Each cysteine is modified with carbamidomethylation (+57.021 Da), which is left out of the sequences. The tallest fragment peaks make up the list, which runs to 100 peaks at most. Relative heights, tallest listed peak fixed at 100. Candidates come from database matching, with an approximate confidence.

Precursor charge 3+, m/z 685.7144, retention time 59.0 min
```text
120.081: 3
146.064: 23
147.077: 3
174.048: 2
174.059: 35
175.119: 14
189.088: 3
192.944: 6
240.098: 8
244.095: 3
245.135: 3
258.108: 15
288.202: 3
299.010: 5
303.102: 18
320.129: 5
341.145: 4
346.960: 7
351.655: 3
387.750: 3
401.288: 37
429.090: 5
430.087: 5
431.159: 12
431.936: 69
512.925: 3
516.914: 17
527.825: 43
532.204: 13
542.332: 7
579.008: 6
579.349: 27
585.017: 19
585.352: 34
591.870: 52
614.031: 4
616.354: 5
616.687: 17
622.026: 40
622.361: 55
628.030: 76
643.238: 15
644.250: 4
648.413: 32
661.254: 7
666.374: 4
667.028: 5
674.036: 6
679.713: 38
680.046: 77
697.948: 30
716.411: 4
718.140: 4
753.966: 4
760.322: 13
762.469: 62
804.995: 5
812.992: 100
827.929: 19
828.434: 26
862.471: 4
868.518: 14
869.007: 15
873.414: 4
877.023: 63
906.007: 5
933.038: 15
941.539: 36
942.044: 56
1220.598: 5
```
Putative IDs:
#1 [Acetyl]-MEQTEVLKPRTLADLIR (prob. 99%)
Molecular formula: C89H155N25O28S
Explained intensity: 72%
Taxon: Homo sapiens
Observed mass: 2054.121 Da
Peak annotations: 146.064 -> a1, 174.059 -> b1, 175.119 -> y1, 240.098 -> internal EQ-H2O, 258.108 -> internal EQ, 288.202 -> y2, 303.102 -> b2, 401.288 -> y3, 431.159 -> b3, 527.825 -> y9^2, 532.204 -> b4, 542.332 -> y14^3, 585.017 -> y15^3, 585.352 -> y15^3 M+1, 591.870 -> y10^2, 628.030 -> y16^3, 643.238 -> b5-H2O, 648.413 -> y11^2, 661.254 -> b5, 679.713 -> precursor-H2O^3, 680.046 -> precursor-NH3^3, 697.948 -> y12^2, 760.322 -> b6, 762.469 -> y13^2, 812.992 -> y14^2, 827.929 -> b14^2, 828.434 -> b14^2 M+1, 877.023 -> y15^2, 933.038 -> y16-NH3^2, 941.539 -> y16^2, 942.044 -> y16^2 M+1

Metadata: In terms of species, the sample is from Homo sapiens. Digestion of the proteins employed trypsin. Fragmentation by HCD.